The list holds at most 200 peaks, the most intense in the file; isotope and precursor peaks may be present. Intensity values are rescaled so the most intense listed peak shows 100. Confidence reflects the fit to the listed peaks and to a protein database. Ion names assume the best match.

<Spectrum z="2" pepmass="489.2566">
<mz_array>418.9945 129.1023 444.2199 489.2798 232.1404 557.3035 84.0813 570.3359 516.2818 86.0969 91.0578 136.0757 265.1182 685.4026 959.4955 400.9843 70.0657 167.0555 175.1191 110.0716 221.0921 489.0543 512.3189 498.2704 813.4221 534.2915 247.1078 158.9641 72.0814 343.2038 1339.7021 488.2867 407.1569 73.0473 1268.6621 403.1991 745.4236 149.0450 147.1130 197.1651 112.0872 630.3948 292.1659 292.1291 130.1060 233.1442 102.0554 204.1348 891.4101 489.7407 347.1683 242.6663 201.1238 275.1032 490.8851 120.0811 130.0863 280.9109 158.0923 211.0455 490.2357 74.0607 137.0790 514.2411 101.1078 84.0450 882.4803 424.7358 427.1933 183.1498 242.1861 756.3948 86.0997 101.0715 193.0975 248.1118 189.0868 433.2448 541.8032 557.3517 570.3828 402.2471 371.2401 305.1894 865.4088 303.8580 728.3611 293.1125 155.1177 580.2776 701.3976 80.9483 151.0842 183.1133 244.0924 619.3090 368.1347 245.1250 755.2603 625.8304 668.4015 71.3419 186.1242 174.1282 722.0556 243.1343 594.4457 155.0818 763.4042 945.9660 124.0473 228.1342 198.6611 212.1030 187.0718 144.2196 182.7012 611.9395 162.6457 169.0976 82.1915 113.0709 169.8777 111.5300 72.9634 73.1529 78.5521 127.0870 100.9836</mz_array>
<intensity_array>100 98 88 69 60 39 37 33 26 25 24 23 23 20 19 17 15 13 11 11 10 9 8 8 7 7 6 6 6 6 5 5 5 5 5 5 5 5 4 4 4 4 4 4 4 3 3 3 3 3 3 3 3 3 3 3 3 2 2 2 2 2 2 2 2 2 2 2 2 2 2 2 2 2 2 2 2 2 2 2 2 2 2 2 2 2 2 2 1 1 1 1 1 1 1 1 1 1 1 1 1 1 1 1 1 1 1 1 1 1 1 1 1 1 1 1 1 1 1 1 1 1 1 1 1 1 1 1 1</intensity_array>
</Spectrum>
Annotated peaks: 175.1191 y(1)+ | 232.1404 y(2)+ | 347.1683 y(3)+ | 444.2199 y(4)+ | 557.3035 y(5)+ | 685.4026 y(6)+ | 343.2038 y(6)++ | 424.7358 y(7)++ | 293.1125 b(2)+ | 534.2915 b(4)+ | 158.0923 y(1)-NH3+ | 427.1933 y(4)-NH3+ | 275.1032 b(2)-H2O+ | 403.1991 b(3)-H2O+ | 516.2818 b(4)-H2O+ | 728.3611 b(6)-H2O+ | 102.0554 a(1)+ | 265.1182 a(2)+ | 242.1861 internal KL | 292.1659 internal YK | 70.0657 imm P | 84.0450 imm E-H2O | 84.0813 imm K-NH3 | 86.0969 imm L/I | 101.1078 imm K | 112.0872 imm R-NH3 | 136.0757 imm Y | 137.0790 imm Y isotope | 233.1442 y(2)+ isotope
Proposed peptide: EYKLPDGR
Chance of being right: 99%
Chemical formula: C43H68N12O14 | Calculated monoisotopic mass: 976.4978 Da | Mass error: +0.9 ppm | Protein match: Small heat shock protein HSP20 (NCAV_0041, A0A2K5ANM0) | Location: 53-60

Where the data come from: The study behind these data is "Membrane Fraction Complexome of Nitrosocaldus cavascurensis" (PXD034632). Species: Candidatus Nitrosocaldus cavascurensis. Conditions of this sample: material: cell membrane fraction; medium: freshwater medium with 1 mM ammonium chloride and 1 mM pyruvate; setting: bioreactor batch culture at 68 °C, pH 7.0; extract: n-dodecyl-beta-D-maltoside solubilized membrane proteins, blue-native PAGE gel bands. Proteins were proteolysed with trypsin. The peptides were measured on Q Exactive HF. These are deconvoluted peaks, so an ion of higher charge, the precursor included, can appear at its 1+ m/z.